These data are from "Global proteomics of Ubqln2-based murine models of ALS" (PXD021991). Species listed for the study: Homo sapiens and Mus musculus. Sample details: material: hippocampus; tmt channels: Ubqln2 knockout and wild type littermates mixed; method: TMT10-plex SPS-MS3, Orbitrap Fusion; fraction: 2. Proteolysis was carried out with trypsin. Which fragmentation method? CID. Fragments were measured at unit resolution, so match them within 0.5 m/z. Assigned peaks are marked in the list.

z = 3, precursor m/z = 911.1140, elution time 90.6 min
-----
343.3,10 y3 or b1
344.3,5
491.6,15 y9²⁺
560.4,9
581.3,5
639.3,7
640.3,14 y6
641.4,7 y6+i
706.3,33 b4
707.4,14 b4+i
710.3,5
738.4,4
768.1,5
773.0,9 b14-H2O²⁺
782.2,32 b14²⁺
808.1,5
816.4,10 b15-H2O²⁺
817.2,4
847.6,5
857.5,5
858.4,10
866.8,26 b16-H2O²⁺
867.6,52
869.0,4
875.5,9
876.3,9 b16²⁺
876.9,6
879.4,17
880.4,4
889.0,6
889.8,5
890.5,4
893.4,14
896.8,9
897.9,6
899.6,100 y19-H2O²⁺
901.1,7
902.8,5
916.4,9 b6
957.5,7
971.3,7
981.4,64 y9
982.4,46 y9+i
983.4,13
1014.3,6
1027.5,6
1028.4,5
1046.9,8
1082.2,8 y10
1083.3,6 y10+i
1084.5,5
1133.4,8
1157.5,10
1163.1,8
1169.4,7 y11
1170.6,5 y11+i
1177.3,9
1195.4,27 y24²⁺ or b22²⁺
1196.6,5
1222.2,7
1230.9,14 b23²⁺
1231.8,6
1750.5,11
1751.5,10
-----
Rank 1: (+229.16)-IYSIPISEDGGGGSSTPEDPAEAPR (confidence 90%)
Mods: a TMT 6/10/11-plex tag on the N-terminus | Chemical formula: C114[13C]4H184N29[15N]O44 | Calculated mass: 2730.3187 Da | Error: +0.5 ppm | Bonds covered: 7 of 24 | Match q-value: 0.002 | From protein: Brevican core protein (Bcan, Q61361) | Species: Mus musculus | Cleavage: one end was not made by the enzyme | Order not fixed by the main ion series: I1-I4, P5-I6, S7-S14, P17-D19, P20-A23, P24-R25